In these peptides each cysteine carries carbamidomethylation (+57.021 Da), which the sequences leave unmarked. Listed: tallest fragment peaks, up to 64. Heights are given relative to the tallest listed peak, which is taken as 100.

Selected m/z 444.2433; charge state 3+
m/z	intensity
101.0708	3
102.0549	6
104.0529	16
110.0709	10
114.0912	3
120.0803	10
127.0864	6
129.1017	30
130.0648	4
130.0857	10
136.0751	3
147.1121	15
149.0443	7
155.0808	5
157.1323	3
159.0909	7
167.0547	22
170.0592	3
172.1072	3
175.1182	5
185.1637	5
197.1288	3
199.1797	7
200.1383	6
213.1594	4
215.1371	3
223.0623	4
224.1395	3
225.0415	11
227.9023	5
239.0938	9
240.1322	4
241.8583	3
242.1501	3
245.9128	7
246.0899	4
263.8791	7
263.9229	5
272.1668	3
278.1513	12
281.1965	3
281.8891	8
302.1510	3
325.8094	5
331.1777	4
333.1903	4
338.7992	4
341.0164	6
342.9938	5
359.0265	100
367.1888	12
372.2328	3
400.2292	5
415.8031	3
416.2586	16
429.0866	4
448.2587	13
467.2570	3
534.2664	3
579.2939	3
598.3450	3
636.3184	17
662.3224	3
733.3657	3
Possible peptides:
* AKVLEGPGMGLMK, near certain
Modifications: none
Chemical formula: C58H103N15O16S2
Mass error: -5.1 ppm
Share of listed intensity explained: 30%
Bond coverage: 7 of 12
Protein: ATP-citrate lyase, beta subunit (aclB, A0A0K2G827)
Residues: 2-14
Organism: Nitrospira moscoviensis
Observed mass: 1329.708 Da
Order not shown by the fragments: A1-K2, V3-G6, G10-L11
Peak annotations:
101.0708	3	unassigned
102.0549	6	E immonium
104.0529	16	M immonium
110.0709	10	unassigned
114.0912	3	unassigned
120.0803	10	unassigned
127.0864	6	unassigned
129.1017	30	y1-H2O
130.0648	4	unassigned
130.0857	10	y1-NH3
136.0751	3	unassigned
147.1121	15	y1
149.0443	7	unassigned
155.0808	5	unassigned
157.1323	3	unassigned
159.0909	7	unassigned
167.0547	22	unassigned
170.0592	3	unassigned
172.1072	3	unassigned
175.1182	5	unassigned
185.1637	5	unassigned
197.1288	3	unassigned
199.1797	7	unassigned
200.1383	6	b2
213.1594	4	unassigned
215.1371	3	unassigned
223.0623	4	unassigned
224.1395	3	unassigned
225.0415	11	unassigned
227.9023	5	unassigned
239.0938	9	unassigned
240.1322	4	unassigned
241.8583	3	unassigned
242.1501	3	unassigned
245.9128	7	unassigned
246.0899	4	int. GMG
263.8791	7	unassigned
263.9229	5	unassigned
272.1668	3	unassigned
278.1513	12	y2
281.1965	3	b3-H2O
281.8891	8	unassigned
302.1510	3	int. MGL
325.8094	5	unassigned
331.1777	4	unassigned
333.1903	4	unassigned
338.7992	4	unassigned
341.0164	6	unassigned
342.9938	5	unassigned
359.0265	100	unassigned
367.1888	12	y7++
372.2328	3	unassigned
400.2292	5	unassigned
415.8031	3	unassigned
416.2586	16	unassigned
429.0866	4	unassigned
448.2587	13	y4
467.2570	3	unassigned
534.2664	3	unassigned
579.2939	3	y5
598.3450	3	unassigned
636.3184	17	y6
662.3224	3	unassigned
733.3657	3	y7

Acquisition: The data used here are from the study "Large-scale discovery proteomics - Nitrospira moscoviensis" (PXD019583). The sample was obtained from Nitrospira moscoviensis. Sample conditions: run type: fraction series; strain: M-1; genome: NZ_CP011801.1; material: cells; medium: NOB mineral salts medium with nitrite; setting: membrane bioreactor, steady state; extract: soluble protein fraction, high pH reversed-phase fractionated; fraction: high pH fraction 6. Enzyme: trypsin. Spectrometer: Q Exactive.